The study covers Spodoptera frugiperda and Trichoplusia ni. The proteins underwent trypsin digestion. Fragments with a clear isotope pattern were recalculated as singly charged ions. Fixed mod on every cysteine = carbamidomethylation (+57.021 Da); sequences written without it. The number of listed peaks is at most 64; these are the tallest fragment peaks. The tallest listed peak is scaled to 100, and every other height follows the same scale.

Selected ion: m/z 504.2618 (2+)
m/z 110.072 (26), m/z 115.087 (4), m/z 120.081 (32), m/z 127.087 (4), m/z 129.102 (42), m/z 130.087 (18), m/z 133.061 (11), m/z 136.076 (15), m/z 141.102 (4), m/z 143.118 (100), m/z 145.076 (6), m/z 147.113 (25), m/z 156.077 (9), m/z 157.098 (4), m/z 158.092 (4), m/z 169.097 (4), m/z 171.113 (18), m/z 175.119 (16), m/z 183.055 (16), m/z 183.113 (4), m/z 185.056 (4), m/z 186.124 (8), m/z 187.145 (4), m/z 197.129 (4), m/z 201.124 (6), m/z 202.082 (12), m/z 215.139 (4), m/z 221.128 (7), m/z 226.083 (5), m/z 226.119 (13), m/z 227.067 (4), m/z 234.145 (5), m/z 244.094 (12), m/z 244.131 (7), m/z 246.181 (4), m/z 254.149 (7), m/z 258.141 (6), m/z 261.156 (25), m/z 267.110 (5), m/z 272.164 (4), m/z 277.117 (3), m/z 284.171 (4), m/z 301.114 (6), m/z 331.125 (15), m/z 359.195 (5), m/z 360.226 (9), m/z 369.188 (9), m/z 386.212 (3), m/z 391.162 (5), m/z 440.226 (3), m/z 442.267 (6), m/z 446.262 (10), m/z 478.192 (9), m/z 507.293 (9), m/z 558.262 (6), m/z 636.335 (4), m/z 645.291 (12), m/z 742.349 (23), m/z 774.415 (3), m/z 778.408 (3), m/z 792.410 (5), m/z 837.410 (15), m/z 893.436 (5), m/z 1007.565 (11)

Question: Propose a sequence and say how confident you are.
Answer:
  GISNEFVNK 0.99

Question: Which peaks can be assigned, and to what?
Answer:
143.12 a2
129.10 y1-H2O
120.08 Imm-F
147.11 y1
261.16 y2
130.09 y1-NH3
171.11 b2
331.13 int SNE
837.41 y7
244.09 int NE
202.08 int SN
360.23 y3
507.29 y4
478.19 int SNEF
254.15 y4++
244.13 y2-NH3
201.12 int IS
226.08 int NE-H2O
391.16 int NEF
636.34 y5
183.11 int IS-H2O
277.12 int EF